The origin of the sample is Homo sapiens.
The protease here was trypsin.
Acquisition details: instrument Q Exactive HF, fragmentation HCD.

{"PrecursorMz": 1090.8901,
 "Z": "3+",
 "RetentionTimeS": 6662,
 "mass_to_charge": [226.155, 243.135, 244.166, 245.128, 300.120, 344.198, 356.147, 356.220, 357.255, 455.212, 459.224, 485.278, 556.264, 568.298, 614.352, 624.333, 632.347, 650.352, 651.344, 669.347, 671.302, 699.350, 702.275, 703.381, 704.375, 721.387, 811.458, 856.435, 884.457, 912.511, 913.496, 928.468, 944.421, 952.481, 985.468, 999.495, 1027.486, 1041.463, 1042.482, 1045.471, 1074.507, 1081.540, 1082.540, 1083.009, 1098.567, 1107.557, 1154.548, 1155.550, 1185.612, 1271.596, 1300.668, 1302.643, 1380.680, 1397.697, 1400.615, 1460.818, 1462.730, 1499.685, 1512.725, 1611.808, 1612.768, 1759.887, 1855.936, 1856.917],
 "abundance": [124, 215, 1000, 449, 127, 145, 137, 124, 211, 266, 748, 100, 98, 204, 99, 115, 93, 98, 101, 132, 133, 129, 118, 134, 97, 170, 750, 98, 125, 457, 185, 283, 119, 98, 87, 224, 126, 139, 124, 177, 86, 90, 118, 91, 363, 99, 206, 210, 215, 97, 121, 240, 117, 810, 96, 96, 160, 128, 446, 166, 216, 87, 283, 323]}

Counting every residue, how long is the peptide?
A total of 28 residues.

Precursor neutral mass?
Take the m/z, subtract 1.00728, multiply what remains by 3, and you get 3269.648 Da.

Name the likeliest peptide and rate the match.
ELLFFAYDVFGIPFVDPDSWTPEEVIPK (firm, 99%)

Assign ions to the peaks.
244.166 [y2] | 1397.697 [y12] | 811.458 [y7] | 459.224 [int(PFVD)] | 912.511 [y8] | 245.128 [int(PF)] | 1512.725 [y13] | 1098.567 [b9] | 928.468 [y16++] | 1855.936 [y16] | 455.212 [int(PEEV)] | 1302.643 [b11] | 999.495 [b8] | 1185.612 [y10] | 243.135 [b2] | 357.255 [y3] | 568.298 [int(PEEVI)] | 721.387 [b6] | 1611.808 [y14] | 344.198 [int(PFV)] | 356.147 [int(PEE)] | 703.381 [b6-H2O] | 671.302 [int(PFVDPD)] | 699.350 [y12++] | 300.120 [int(PDS)] | 884.457 [b7] | 356.220 [b3] | 226.155 [y2-H2O] | 1082.540 [y9-NH3 iso1] | 1380.680 [y12-NH3] | 485.278 [b4-H2O] | 650.352 [b5] | 632.347 [b5-H2O] | 1081.540 [y9-NH3]

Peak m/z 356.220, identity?
m/z 356.220: b3, the first 3 residues (ELL), charge 1+.

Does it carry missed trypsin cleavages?
None were missed.

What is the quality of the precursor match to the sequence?
The calculated m/z comes out at 1090.8810, for an error of +8.3 ppm.